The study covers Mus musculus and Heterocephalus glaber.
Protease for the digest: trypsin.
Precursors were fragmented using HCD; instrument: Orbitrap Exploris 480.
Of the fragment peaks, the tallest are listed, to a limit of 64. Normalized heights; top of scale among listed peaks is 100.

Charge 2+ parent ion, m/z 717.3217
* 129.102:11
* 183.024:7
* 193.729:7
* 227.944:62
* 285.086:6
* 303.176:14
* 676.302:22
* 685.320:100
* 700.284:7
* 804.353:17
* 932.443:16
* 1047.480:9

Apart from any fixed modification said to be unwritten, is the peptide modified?
Yes - cyclisation to pyroglutamate on the N-terminus and oxidation on M2.

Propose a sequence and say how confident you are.
1. [Gln->pyro-Glu]-QM[Oxidation]KDKQDEEQR | 0.99

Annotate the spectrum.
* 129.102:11 unassigned
* 183.024:7 unassigned
* 193.729:7 unassigned
* 227.944:62 unassigned
* 285.086:6 unassigned
* 303.176:14 y2
* 676.302:22 y5
* 685.320:100 p-CH4SO^2
* 700.284:7 unassigned
* 804.353:17 y6
* 932.443:16 y7
* 1047.480:9 y8

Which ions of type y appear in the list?
y2, y5, y6, y7 and y8.

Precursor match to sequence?
The calculated m/z equals 717.3199; accordingly, the error equals +2.5 ppm.

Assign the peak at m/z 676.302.
The m/z 676.302 peak is y5, meaning the last 5 residues (DEEQR), charge 1+.